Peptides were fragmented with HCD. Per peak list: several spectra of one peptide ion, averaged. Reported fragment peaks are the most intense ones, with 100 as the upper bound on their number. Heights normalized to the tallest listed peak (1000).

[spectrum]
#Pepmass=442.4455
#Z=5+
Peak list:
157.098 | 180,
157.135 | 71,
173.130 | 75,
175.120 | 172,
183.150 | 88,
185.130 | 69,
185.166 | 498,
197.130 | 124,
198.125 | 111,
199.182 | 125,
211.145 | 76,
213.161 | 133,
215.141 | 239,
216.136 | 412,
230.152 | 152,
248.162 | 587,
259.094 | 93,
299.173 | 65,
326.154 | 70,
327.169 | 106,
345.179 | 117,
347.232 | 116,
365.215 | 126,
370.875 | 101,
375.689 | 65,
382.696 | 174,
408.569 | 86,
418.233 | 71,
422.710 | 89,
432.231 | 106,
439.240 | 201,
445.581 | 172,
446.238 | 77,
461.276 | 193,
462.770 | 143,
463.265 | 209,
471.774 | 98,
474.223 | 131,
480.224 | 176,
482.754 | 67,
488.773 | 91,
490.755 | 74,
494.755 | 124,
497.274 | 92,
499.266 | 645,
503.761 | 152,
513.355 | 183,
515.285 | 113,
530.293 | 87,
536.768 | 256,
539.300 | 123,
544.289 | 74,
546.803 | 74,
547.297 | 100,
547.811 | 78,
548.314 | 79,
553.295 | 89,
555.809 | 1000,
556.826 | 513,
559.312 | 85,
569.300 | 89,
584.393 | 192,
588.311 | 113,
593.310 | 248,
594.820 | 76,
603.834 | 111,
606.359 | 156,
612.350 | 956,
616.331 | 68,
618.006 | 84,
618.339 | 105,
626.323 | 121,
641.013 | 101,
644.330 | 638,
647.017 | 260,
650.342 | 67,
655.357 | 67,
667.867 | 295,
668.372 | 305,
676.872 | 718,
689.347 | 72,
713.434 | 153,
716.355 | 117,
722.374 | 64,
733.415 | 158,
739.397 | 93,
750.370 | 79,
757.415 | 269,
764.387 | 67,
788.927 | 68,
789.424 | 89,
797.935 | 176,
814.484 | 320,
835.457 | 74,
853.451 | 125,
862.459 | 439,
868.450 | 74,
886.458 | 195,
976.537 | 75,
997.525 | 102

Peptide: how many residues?
Its length is 20 residues.

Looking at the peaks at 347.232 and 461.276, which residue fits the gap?
Gap of 114.044 observed, consistent with residue mass 114.043 for asparagine (N).

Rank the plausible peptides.
VGLSKEEIELLGREGHNVTK 0.99

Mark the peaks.
  157.098 b(2)+
  198.125 int(SK-H2O)
  216.136 int(SK)
  230.152 y(2)-H2O+
  248.162 y(2)+
  259.094 int(EE)
  327.169 int(SKE-H2O)
  345.179 int(SKE)
  347.232 y(3)+
  370.875 y(10)+++
  408.569 y(11)+++
  461.276 y(4)+
  474.223 int(SKEE)
  490.755 y(9)-NH3++
  499.266 y(9)++
  546.803 y(10)-H2O++
  547.297 y(10)-NH3++
  555.809 y(10)++
  603.834 y(11)-NH3++
  612.350 y(11)++
  618.006 y(16)+++
  618.339 y(16)+++ isotope
  647.017 y(17)+++
  655.357 y(6)+
  667.867 y(12)-H2O++
  668.372 y(12)-H2O++ isotope
  676.872 y(12)++
  733.415 y(13)++
  788.927 y(14)-H2O++
  789.424 y(14)-NH3++
  797.935 y(14)++
  853.451 y(15)-H2O++
  862.459 y(15)++
  997.525 y(9)+

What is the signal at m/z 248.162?
The ion y(2)+ accounts for m/z 248.162: the last 2 residues (TK), charge 1+.

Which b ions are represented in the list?
b2.